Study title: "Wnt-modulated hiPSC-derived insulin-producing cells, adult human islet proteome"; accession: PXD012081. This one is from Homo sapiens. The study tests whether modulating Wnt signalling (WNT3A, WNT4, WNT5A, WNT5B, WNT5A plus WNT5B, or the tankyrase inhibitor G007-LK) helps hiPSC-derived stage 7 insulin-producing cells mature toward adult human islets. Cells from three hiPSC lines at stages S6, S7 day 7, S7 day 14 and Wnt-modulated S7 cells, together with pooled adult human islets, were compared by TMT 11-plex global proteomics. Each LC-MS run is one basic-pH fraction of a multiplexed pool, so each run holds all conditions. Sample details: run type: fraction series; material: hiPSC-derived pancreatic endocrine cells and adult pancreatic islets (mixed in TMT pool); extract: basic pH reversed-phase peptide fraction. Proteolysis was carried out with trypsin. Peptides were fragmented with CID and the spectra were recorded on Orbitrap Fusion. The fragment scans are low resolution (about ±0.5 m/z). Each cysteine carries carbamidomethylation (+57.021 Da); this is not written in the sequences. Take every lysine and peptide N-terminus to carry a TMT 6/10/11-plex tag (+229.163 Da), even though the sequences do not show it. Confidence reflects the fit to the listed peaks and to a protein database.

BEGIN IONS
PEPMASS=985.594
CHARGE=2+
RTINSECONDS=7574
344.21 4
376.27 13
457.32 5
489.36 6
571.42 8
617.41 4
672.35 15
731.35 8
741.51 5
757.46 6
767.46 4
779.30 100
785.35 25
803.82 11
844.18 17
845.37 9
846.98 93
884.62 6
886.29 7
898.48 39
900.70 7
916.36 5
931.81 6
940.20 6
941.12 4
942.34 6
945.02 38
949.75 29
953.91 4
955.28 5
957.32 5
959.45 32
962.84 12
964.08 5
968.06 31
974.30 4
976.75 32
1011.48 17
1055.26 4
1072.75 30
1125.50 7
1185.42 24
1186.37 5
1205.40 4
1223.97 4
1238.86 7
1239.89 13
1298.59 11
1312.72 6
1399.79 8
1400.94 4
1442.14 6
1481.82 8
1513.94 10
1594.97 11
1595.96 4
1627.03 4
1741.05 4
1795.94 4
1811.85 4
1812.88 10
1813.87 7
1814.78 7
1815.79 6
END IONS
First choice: NLNTLLLNNNQIK, very high, 99%
Mods: only the fixed ones
Elemental formula: C81[13C]8H154N22[15N]2O25
Matched intensity: 41%
Cleavages seen: 12 of 12
From protein: Peroxidasin homolog (PXDN, Q92626)
Location: 87-99
Protein's organism: Homo sapiens
Observed mass: 1969.173 Da
Peaks accounted for: y1 = 376.27, y2 = 489.36, y3 = 617.41, y4 = 731.35, y6 = 959.45, y7 = 1072.75, y8 = 1185.42, y9 = 1298.59, y10 = 1399.79, y11 = 1513.94, y12 = 1627.03, b1 = 344.21, b2 = 457.32, b3 = 571.42, b4 = 672.35, b5 = 785.35, b6 = 898.48, b7 = 1011.48, b8 = 1125.50, b9 = 1239.89, b11 = 1481.82, b12 = 1594.97, b5-18 = 767.46, p-18(2+) = 976.75, y8 13C = 1186.37, y10 13C = 1400.94, b12 13C = 1595.96